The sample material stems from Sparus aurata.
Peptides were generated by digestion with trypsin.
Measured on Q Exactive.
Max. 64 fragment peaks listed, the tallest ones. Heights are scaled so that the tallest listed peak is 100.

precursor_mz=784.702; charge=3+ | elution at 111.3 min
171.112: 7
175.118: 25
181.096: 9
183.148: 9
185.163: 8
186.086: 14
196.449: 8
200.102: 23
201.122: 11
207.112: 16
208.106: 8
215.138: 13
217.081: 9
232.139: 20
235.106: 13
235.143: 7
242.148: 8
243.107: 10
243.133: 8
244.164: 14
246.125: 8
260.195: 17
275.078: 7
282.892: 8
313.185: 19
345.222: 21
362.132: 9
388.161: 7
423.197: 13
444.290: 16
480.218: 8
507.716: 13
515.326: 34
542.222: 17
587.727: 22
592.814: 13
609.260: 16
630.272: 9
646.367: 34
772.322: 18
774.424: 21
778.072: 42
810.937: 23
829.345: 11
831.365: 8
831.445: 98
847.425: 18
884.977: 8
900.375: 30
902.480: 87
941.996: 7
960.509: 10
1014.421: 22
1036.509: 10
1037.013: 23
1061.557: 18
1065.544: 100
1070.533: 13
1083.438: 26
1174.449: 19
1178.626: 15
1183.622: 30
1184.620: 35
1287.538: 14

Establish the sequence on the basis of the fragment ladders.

From precursor m/z 784.702 and charge 3+, the neutral mass comes to 2351.084 Da.

Start at 19.018 (water plus a proton) and follow the y series from the C-terminus:
y1 175.118: +156.100 = R
y2 232.139: +57.021 = G
y3 345.222: +113.083 = L/I
y4 444.290: +99.068 = V
y5 515.326: +71.036 = A
y6 646.367: +131.041 = M
y7 774.424: +128.057 = Q
y8 831.445: +57.021 = G
y9 902.480: +71.035 = A
y10 1065.544: +163.064 = Y
y11 1178.626: +113.082 = L/I
Step from the last y ion to MH+: 1173.47 = an unresolved gap

b series | from N-terminus | start H+ (1.007):
b 423.197: +422.190 = an unresolved gap
b 480.218: +57.021 = G
b 609.260: +129.042 = E
b 772.322: +163.062 = Y
b 829.345: +57.023 = G
b 900.375: +71.030 = A
b 1014.421: +114.046 = N
b 1174.449: +160.028 = C(+57.02)
b 1287.538: +113.089 = L/I

From these steps alone: [422.190]GEYGANC[+57.0215]LYAGQMAVLGR. Read L as L or I.

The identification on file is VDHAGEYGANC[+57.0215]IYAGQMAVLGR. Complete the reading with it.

422.190: VDHA, 422.191 by calculation
Its calculated mass is 2351.079 Da, and the precursor gives 2351.084.

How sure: high, 99%
Peak labels: y1 at 175.118, y2 at 232.139, y3 at 345.222, y4 at 444.290, y5 at 515.326, y6 at 646.367, y7 at 774.424, y8 at 831.445, y9 at 902.480, y10 at 1065.544, y11 at 1178.626, b4 at 423.197, b5 at 480.218, b6 at 609.260, b7 at 772.322, b8 at 829.345, b9 at 900.375, b10 at 1014.421, b10 2+ at 507.716, b11 at 1174.449, b11 2+ at 587.727, b12 at 1287.538, int(AV) at 171.112, int(AN) at 186.086, int(YA-CO) at 207.112, int(YA) at 235.106, int(GAN) at 243.107, int(NC[+57.0215]) at 275.078, int(NC[+57.0215]I) at 388.161